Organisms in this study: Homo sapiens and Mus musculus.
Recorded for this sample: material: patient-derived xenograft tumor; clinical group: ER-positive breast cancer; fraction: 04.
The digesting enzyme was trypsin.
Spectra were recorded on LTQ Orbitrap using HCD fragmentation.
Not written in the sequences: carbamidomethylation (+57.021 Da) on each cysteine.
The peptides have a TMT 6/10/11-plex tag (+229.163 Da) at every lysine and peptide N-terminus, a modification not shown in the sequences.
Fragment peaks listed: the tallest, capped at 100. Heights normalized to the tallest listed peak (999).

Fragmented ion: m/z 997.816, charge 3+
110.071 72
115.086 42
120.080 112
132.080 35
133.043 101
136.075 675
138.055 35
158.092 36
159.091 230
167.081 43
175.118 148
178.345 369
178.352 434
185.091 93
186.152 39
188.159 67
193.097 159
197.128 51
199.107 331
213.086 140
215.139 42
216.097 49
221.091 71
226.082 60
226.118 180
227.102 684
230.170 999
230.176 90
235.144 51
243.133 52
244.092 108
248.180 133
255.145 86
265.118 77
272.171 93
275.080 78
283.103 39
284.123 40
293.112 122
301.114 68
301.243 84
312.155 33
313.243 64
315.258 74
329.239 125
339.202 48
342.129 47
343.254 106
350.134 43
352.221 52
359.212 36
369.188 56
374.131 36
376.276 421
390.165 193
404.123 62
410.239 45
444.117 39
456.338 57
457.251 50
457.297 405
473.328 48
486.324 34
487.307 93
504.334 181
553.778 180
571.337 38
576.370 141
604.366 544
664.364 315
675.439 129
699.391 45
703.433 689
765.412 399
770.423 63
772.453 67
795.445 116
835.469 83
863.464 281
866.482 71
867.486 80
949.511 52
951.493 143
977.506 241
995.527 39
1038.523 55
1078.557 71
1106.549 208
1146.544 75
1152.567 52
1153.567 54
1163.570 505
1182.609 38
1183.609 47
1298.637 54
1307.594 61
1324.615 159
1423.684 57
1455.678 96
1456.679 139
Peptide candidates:
* VQFVCNEGYELVGDNSWTCQK (0.99)
Modified residues: only the fixed ones; Chemical formula: C125[13C]8H201N31[15N]2O41S2; Calculated mass: 2990.4308 Da; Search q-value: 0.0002; Protein match: Sushi, von Willebrand factor type A, EGF and pentraxin domain-containing protein 1 (Svep1, A2AVA0); Position in protein: 2285-2305; Species: Mus musculus; Observed mass: 2990.426 Da
Marked peaks: 376.276 is y1; 504.334 is y2; 664.364 is y3; 765.412 is y4; 951.493 is y5; 1038.523 is y6; 1152.567 is y7; 1324.615 is y9; 1423.684 is y10; 329.239 is b1; 457.297 is b2; 604.366 is b3; 703.433 is b4; 863.464 is b5; 977.506 is b6; 1106.549 is b7; 1163.570 is b8; 1455.678 is b10; 486.324 is y2-18; 487.307 is y2-17; 1307.594 is y9-17; 1146.544 is b8-17; 301.243 is a1; 576.370 is a3; 675.439 is a4; 835.469 is a5; 949.511 is a6; 1078.557 is a7; 193.097 is GY-28 internal; 215.139 is EL-28 internal; 216.097 is NE-28 internal; 221.091 is GY internal; 226.082 is NE-18 internal; 243.133 is EL internal; 244.092 is NE internal; 265.118 is YE-28 internal; 275.080 is CN internal; 283.103 is NEG-18 internal; 293.112 is YE internal; 301.114 is NEG internal; 350.134 is EGY internal; 374.131 is GDNS internal; 404.123 is CNE internal; 120.080 is imm F; 133.043 is imm C(cam); 136.075 is imm Y; 159.091 is imm W; 230.170 is cleaved tag; 1153.567 is y7 M+1; 1456.679 is b10 M+1